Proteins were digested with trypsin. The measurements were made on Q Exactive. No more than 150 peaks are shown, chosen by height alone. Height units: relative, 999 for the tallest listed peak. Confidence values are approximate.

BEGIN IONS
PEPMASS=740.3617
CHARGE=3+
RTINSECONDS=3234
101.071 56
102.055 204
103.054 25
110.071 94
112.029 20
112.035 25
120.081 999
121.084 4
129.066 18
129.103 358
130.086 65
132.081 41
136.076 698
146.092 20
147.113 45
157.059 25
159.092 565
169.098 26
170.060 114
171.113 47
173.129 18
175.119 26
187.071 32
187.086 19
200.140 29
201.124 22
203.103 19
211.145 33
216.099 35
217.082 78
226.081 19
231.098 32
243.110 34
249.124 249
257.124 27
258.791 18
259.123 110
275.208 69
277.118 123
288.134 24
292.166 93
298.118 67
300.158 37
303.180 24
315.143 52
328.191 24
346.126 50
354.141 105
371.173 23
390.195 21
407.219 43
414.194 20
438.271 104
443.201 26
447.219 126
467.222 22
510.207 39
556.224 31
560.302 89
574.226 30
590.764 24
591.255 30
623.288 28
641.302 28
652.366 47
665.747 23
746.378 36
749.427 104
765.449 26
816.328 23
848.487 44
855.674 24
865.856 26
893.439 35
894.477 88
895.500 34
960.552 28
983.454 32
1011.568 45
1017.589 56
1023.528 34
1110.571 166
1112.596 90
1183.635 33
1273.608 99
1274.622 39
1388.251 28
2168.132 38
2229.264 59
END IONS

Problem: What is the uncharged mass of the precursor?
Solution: 2218.063 Da, where the mass equals 3 times (m/z − 1.00728).

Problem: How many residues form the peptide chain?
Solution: Residue count: 17.

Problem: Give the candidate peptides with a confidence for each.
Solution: FEWQQNLYSEELDVYKK (secure)

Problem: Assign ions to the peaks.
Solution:
* 120.08 = immonium F
* 136.08 = immonium Y
* 159.09 = immonium W
* 129.10 = y1-H2O
* 249.12 = a2
* 102.06 = immonium E
* 1110.57 = y9
* 277.12 = b2
* 438.27 = y3
* 292.17 = internal YK
* 217.08 = internal SE
* 275.21 = y2
* 130.09 = y1-NH3
* 101.07 = immonium Q
* 315.14 = internal WQ
* 346.13 = internal SEE
* 652.37 = y5
* 147.11 = y1
* 1023.53 = y8
* 243.11 = internal QN
* 574.23 = b4-NH3
* 591.26 = b4
* 257.12 = internal QQ
* 765.45 = y6
* 443.20 = internal WQQ
* 816.33 = b6-NH3
* 121.08 = immonium F M+1

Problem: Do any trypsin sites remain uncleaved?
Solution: The number of missed sites is 1: after K16.

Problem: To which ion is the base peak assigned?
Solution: m/z 120.081 is due to immonium F, that is, the immonium ion of phenylalanine.